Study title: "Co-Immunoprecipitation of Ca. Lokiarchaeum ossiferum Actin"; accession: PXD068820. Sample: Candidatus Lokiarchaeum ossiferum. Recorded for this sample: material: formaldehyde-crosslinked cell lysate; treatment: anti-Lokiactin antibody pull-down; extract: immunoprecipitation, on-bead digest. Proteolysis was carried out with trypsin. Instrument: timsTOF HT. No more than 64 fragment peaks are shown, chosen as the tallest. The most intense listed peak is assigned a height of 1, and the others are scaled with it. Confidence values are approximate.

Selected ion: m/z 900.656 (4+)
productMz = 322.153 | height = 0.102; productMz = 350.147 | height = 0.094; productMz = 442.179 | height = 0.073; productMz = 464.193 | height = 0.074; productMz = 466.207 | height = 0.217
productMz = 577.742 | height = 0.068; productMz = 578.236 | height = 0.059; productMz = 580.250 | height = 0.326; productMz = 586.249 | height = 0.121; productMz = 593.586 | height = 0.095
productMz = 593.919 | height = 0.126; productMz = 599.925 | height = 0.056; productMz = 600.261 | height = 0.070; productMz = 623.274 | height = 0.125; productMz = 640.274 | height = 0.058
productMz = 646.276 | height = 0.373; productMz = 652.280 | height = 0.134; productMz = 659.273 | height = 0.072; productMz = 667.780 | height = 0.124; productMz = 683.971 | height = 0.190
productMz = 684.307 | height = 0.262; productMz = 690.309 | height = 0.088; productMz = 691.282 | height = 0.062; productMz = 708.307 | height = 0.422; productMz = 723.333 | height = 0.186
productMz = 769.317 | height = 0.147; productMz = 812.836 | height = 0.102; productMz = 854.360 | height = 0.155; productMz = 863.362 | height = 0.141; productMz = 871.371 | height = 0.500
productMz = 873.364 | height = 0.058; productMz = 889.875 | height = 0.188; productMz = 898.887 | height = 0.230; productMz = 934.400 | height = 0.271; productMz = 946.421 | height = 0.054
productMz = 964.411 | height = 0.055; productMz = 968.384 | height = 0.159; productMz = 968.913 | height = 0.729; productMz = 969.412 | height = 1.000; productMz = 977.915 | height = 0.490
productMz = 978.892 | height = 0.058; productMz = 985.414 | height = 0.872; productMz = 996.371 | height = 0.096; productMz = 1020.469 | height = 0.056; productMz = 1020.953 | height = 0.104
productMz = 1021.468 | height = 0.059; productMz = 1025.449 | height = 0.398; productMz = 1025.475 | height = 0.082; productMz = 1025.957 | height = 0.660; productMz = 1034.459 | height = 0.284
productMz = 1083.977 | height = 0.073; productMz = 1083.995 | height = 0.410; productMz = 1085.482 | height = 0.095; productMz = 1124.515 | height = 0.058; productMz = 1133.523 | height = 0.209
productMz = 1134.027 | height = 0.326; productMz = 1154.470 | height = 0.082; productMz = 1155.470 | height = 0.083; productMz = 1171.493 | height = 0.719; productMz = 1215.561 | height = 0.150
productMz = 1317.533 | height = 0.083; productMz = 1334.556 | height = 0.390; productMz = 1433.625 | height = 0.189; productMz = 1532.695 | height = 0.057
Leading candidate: MYFLTAHHCGM[Oxidation]GTASTAASIVVYWNYQNSTCR [0.80]; else MYFLTAH[Oxidation]HCGMGTASTAASIVVYWNYQNSTCR [0.10]; else MYFLTAHH[Oxidation]CGMGTASTAASIVVYWNYQNSTCR [0.10]
Too few site-determining ions to place the modification firmly.
Source protein: Protease 1 (P15636) | Location: 255-286 | Organism: Achromobacter lyticus
What each peak is for the leading candidate: internal YW-CO at 322.153, internal YW at 350.147, b3+ at 442.179, internal YWN at 464.193, y4+ at 466.207, y9-NH3++ at 577.742, y5+ at 580.250, y9++ at 586.249, b18+++ at 623.274, b19+++ at 652.280, y10-NH3++ at 659.273, y10++ at 667.780, y6-NH3+ at 691.282, y6+ at 708.307, b14++ at 769.317, b15++ at 812.836, b16++ at 863.362, y7+ at 871.371, b17-H2O++ at 889.875, b17++ at 898.887, b18++ at 934.400, y8-NH3+ at 968.384, b19-H2O++ at 968.913, b19-H2O++ isotope at 969.412, b19++ at 977.915, y8+ at 985.414, b20-H2O++ at 1025.449, b20-H2O++ isotope at 1025.957, b20++ at 1034.459, b21++ at 1083.995, b22-H2O++ at 1124.515, b22++ at 1133.523, b22++ isotope at 1134.027, y9-NH3+ at 1154.470, y9-NH3+ isotope at 1155.470, y9+ at 1171.493, y10-NH3+ at 1317.533, y10+ at 1334.556, y11+ at 1433.625, y12+ at 1532.695